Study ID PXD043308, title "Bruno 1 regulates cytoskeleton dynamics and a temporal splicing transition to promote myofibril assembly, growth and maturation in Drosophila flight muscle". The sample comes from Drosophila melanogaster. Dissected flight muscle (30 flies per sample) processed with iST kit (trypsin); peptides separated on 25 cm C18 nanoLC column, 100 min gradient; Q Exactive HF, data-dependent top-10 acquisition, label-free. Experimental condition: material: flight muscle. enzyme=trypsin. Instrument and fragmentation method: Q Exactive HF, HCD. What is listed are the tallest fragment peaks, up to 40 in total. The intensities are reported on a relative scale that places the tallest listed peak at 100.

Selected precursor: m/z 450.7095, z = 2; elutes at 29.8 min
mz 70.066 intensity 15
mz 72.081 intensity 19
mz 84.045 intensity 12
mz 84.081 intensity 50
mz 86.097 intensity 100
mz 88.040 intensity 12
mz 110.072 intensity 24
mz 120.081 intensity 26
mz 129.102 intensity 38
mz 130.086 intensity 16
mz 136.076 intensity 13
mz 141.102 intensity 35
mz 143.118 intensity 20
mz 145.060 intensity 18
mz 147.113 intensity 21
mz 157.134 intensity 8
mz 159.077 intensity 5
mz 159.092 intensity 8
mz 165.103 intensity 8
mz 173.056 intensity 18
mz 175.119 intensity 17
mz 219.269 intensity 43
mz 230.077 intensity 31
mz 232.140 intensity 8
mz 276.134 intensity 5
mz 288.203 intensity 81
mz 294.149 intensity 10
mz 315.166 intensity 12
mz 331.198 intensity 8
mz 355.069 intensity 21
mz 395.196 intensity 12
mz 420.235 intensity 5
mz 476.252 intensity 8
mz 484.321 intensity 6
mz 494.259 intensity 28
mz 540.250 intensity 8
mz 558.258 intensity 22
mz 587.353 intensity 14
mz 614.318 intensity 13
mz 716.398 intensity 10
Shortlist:
#1 DGGIYTM[Oxidation]K (0.99)
Modified residues: oxidation on M7; Formula: C38H61N9O14S; Calculated monoisotopic mass: 899.4059 Da; Mass error: -1.6 ppm; Intensity explained: 49%; From protein: Stretchin-Mlck, isoform R (Strn-Mlck, A1ZA73); Protein positions: 621-628; Taxon: Drosophila melanogaster; Observed mass: 899.404 Da; Stretches of unproven order: D1-G2
Peak labels: 147.113 (y1) | 294.149 (y2) | 395.196 (y3) | 558.258 (y4) | 173.056 (b2) | 230.077 (b3) | 129.102 (y1-H2O) | 130.086 (y1-NH3) | 331.198 (y3-CH4SO) | 494.259 (y4-CH4SO) | 540.250 (y4-H2O) | 88.040 (a1) | 145.060 (a2) | 84.081 (imm(K-NH3)) | 86.097 (imm(L/I)) | 136.076 (imm(Y))